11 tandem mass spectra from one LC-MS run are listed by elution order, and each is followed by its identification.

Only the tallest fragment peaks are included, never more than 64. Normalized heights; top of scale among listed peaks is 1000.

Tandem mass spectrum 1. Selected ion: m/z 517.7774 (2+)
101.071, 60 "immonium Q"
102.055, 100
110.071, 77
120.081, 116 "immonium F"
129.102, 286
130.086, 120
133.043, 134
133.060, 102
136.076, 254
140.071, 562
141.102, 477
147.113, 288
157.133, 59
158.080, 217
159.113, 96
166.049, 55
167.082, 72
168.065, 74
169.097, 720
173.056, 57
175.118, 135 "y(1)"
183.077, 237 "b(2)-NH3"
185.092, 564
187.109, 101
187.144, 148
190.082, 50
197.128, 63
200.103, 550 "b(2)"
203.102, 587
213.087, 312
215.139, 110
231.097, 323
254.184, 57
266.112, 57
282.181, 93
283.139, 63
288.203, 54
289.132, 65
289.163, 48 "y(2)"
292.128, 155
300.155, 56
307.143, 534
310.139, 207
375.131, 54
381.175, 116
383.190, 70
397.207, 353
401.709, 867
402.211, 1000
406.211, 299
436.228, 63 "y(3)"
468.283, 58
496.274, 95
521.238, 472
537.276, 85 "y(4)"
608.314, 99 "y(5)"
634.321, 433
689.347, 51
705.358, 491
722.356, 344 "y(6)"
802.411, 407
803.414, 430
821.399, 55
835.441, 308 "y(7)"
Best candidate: AQINATFNR (90%)
Chemical formula: C44H71N15O14
Error: +9.4 ppm
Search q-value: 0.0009

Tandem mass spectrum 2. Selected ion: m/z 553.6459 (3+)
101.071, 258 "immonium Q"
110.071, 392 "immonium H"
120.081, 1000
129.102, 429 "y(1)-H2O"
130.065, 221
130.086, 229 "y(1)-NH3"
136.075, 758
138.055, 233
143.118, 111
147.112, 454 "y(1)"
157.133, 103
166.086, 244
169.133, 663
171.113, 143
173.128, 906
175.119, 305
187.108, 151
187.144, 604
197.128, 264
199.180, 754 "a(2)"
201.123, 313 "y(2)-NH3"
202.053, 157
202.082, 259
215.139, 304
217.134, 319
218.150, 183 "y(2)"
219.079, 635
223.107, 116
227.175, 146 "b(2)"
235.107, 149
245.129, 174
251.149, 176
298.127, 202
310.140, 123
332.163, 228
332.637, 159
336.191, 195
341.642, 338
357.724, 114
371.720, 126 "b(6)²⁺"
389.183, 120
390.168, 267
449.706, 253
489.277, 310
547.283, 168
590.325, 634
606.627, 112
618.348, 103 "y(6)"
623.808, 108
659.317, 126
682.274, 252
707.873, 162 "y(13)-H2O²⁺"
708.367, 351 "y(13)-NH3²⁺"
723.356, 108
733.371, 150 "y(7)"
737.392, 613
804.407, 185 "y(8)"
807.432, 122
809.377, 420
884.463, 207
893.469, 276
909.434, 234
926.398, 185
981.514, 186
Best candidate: LIQHLHLADGETLAK (99%)
Chemical formula: C74H123N21O22
Error: +0.4 ppm
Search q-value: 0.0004

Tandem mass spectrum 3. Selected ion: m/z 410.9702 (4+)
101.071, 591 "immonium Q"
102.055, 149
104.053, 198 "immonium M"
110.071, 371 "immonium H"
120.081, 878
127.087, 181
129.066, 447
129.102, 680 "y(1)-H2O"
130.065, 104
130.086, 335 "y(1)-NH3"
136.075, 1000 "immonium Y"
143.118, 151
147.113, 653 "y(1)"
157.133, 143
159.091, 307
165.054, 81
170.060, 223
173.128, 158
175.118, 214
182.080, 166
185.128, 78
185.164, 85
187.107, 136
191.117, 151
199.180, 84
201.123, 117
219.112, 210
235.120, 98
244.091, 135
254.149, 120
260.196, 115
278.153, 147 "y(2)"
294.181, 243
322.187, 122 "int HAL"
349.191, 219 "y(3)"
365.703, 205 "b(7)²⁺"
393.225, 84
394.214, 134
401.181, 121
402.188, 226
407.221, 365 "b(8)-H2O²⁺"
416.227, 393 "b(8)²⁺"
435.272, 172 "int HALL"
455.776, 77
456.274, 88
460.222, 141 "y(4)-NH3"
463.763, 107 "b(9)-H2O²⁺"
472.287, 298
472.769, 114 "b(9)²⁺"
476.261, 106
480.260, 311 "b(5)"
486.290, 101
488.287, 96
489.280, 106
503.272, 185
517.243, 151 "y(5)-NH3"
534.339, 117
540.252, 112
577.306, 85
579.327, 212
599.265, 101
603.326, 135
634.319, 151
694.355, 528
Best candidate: TGHALLHTLYGQAMK (99%)
Chemical formula: C73H117N21O20S
Error: +0.8 ppm
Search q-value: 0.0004

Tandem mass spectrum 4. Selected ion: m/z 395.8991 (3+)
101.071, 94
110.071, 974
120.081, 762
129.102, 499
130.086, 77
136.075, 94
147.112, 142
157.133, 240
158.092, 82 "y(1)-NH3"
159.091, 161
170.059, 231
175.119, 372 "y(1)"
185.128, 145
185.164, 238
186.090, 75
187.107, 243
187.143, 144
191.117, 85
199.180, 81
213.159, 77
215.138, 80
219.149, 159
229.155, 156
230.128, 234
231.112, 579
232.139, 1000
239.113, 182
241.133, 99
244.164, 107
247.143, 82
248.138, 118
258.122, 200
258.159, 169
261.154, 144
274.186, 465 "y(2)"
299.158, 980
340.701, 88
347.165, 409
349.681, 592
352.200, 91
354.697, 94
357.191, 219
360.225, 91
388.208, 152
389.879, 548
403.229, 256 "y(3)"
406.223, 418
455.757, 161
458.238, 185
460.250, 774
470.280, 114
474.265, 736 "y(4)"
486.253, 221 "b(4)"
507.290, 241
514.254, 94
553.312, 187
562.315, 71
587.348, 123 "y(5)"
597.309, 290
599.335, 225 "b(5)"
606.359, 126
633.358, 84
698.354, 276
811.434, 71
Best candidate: LKEDILAEVR (99%)
Chemical formula: C52H92N14O17
Error: -0.9 ppm
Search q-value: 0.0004

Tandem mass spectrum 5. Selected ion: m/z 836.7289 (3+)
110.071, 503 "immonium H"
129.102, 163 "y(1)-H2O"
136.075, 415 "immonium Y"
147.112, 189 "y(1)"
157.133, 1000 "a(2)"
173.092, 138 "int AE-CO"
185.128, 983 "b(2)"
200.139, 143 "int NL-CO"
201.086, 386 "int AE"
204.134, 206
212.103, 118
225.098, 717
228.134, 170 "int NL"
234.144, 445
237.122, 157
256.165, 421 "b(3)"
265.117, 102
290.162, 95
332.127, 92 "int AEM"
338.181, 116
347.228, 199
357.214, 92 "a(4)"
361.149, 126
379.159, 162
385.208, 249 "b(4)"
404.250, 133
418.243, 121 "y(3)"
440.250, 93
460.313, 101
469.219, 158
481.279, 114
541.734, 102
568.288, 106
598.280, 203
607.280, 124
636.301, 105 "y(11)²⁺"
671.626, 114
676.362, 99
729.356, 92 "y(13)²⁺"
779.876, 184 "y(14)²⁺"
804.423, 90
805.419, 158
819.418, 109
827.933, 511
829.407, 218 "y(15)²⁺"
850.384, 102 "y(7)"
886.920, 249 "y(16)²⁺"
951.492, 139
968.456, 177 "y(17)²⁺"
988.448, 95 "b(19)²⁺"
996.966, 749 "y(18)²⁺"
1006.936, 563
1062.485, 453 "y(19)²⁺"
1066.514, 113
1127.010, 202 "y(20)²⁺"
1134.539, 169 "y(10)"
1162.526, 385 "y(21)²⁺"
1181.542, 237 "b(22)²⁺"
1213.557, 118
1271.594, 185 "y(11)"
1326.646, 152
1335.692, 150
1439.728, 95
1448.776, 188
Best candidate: ALAEMGYDVTSVHGNLTESDRDK (99%)
Chemical formula: C104H166N30O40S
Error: +2.0 ppm
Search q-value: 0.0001

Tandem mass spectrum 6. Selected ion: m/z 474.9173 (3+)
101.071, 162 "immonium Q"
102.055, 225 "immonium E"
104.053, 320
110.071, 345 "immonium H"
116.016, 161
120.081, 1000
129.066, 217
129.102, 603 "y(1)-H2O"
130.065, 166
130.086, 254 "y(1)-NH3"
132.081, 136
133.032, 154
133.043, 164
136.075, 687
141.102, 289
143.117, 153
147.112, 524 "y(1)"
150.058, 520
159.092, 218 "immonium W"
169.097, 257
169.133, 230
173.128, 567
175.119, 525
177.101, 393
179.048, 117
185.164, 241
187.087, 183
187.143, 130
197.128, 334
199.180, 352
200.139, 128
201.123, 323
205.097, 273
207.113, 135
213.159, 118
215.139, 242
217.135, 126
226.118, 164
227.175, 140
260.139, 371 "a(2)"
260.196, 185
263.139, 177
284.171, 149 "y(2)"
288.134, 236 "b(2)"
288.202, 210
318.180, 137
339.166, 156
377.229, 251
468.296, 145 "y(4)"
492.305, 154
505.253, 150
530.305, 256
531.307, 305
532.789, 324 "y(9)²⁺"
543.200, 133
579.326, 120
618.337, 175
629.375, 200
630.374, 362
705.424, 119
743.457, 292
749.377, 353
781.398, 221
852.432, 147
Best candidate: TWAPQEEILAHK (90%)
Chemical formula: C65H99N17O19
Error: -0.2 ppm
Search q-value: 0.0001

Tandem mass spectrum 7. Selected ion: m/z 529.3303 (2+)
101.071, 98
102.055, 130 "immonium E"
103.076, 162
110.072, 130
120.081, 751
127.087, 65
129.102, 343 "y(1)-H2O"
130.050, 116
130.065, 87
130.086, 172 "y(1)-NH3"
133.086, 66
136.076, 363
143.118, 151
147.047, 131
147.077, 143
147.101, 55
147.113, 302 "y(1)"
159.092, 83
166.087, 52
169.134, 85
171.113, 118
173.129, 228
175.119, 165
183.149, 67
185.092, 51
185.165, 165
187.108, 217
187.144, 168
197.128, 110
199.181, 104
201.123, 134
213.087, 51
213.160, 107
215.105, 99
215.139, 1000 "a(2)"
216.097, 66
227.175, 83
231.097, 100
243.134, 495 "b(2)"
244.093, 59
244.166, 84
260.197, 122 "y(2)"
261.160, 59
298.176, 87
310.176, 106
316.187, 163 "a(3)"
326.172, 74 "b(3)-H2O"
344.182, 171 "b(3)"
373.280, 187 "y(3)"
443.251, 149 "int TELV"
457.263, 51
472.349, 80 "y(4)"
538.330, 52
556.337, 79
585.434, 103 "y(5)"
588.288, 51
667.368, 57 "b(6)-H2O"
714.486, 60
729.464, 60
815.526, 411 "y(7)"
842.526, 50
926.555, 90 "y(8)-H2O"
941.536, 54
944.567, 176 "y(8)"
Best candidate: IETELVLLK (99%)
Chemical formula: C49H88N10O15
Error: +2.8 ppm
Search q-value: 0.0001

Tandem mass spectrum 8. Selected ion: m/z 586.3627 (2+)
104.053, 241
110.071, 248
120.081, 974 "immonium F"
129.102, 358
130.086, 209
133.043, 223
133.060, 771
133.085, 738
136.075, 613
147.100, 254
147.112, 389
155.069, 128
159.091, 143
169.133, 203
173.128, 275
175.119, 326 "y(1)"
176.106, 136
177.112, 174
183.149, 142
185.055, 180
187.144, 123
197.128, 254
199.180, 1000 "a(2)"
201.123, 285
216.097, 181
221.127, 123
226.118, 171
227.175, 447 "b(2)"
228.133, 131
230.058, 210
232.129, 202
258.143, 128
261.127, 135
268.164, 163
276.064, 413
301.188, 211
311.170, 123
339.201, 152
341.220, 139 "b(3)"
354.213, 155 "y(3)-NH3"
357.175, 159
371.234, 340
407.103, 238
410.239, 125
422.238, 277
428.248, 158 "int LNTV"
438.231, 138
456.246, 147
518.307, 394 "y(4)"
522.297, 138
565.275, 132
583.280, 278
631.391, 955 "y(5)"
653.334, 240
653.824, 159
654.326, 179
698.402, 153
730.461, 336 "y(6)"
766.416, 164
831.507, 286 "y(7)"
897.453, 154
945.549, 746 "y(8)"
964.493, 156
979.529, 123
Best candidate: ILNTVLFPVR (99%)
Chemical formula: C56H94N14O13
Error: -1.4 ppm
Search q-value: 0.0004
Another precursor seems to contribute: C[Carbamidomethyl]DMLMEFVK (2+, m/z 586.76): y(1) at 147.11; b(2) at 276.06; b(3) at 407.10; y(5) at 653.33; y(6) at 766.42; y(7) at 897.45

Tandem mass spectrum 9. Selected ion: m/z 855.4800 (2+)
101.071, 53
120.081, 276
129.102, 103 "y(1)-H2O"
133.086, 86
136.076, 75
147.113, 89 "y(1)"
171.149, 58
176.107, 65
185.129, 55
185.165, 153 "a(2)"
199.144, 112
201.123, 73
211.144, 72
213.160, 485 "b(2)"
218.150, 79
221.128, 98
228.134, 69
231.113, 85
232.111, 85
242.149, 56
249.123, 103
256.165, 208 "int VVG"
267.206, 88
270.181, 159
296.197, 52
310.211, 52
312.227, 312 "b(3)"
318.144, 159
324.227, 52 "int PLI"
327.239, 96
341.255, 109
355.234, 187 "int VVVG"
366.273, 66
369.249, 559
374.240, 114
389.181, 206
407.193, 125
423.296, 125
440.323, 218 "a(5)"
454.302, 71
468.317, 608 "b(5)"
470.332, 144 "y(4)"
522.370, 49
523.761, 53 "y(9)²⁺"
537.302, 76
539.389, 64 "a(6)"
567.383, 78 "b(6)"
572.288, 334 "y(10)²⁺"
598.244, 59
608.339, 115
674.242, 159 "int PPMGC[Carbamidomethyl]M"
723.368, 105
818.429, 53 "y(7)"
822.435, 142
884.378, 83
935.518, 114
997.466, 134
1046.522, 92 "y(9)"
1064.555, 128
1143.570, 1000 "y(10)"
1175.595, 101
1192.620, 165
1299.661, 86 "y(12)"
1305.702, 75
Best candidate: LVVVGVPPMGC[Carbamidomethyl]MPLIK (99%)
Chemical formula: C78H136N18O18S3
Error: +0.7 ppm
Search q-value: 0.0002
Another precursor seems to contribute: FTSAIQEIVDAYGVAK (2+, m/z 856.45): y(2) at 218.15; b(2) at 249.12; y(4) at 374.24; b(4) at 407.19; y(5) at 537.30; y(6) at 608.34; y(7) at 723.37; y(8) at 822.44; y(9) at 935.52; y(10) at 1064.56; b(11) at 1175.60; y(11) at 1192.62; y(12) at 1305.70

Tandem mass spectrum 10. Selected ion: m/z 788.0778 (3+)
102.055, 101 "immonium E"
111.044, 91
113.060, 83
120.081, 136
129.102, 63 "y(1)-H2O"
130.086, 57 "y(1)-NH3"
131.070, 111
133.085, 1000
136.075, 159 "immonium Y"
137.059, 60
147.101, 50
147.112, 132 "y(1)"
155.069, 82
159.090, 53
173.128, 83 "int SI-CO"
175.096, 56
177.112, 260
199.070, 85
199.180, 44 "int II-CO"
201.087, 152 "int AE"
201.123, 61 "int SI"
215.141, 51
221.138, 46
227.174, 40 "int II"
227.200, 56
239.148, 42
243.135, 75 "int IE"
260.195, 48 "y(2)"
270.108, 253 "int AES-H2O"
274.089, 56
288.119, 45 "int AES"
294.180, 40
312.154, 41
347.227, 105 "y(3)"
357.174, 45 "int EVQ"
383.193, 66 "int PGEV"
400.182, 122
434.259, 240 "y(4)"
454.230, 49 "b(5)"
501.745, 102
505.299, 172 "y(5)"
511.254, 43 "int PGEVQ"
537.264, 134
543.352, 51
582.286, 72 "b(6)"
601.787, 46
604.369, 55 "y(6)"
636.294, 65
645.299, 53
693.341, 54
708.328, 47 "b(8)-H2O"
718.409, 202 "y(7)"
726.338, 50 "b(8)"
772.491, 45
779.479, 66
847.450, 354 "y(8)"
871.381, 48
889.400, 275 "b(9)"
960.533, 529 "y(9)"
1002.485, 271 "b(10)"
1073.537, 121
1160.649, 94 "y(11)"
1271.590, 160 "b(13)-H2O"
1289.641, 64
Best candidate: APGEVQGSYIAESIIENVASSLK (98%)
Chemical formula: C103H168N26O37
Error: +2.2 ppm
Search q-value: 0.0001

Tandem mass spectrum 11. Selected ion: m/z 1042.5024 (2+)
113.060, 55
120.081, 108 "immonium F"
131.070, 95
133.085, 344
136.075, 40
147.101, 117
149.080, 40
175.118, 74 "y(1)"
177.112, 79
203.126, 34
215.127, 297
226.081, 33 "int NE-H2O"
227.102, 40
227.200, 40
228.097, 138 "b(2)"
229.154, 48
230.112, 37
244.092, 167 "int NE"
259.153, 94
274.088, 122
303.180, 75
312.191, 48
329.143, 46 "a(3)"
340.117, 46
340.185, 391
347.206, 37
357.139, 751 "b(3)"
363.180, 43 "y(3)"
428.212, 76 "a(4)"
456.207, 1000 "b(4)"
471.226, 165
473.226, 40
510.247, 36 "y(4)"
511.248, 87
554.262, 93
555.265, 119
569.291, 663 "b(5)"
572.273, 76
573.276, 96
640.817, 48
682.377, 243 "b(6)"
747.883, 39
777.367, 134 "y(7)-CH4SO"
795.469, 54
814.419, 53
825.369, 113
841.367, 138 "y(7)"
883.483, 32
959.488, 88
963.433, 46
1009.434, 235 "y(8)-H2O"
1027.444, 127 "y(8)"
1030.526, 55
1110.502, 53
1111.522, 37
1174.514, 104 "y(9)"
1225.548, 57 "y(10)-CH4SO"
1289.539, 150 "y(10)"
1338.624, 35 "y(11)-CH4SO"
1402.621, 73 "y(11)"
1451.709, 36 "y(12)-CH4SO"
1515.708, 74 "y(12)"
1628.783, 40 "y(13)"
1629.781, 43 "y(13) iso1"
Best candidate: [Acetyl]-ANEVILLDFWPSM[Oxidation]FGMR (99%)
Chemical formula: C96H142N22O26S2
Error: -0.2 ppm
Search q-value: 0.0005
Protein: Glutathione S-transferase U19 (GSTU19, Q9ZRW8)

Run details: Sampled organism(s): Arabidopsis thaliana. Experimental condition: material: anthers; time: flower stage 12-15; genotype: wild type; extract: anti-FLAG immunoprecipitation. The sample was digested using trypsin. Instrument: LTQ (fragmentation by HCD).